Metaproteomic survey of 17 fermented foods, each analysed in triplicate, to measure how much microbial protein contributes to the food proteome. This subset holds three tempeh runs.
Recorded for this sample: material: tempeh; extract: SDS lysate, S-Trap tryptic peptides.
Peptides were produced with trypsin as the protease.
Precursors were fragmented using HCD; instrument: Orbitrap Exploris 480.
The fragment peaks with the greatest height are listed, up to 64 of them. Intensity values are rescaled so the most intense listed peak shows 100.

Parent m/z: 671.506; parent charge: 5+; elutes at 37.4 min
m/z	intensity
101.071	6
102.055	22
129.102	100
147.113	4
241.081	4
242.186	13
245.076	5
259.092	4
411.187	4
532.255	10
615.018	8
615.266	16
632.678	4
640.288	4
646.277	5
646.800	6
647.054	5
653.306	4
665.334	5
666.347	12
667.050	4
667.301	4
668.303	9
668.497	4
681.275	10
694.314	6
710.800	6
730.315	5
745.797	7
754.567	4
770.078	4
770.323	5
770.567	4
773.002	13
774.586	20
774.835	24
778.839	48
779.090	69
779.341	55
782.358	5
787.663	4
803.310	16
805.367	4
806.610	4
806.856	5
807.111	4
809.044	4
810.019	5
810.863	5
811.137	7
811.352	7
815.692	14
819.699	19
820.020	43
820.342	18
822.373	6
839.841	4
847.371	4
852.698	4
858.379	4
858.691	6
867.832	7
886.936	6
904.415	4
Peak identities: y1 at 147.113; y4 at 532.255; y7 at 904.415; y10 2+ at 646.277; y11 2+ at 710.800; y13 2+ at 839.841; y17 3+ at 730.315; y18 3+ at 773.002; y19 3+ at 815.692; y20 3+ at 858.379; b2 at 242.186; y1-H2O at 129.102; Imm-Q at 101.071; Imm-E at 102.055
ID: IKPPTDEQQQRPQEEEEEEEDEKPQC[+57.0215]K
Certainty: fairly high
Modified residues: carbamidomethylation on C26 | Formula: C137H217N39O57S | Backbone bonds with an ion: 11 of 26 | Measured neutral mass: 3352.494 Da | Peptide ends: one end was not made by the enzyme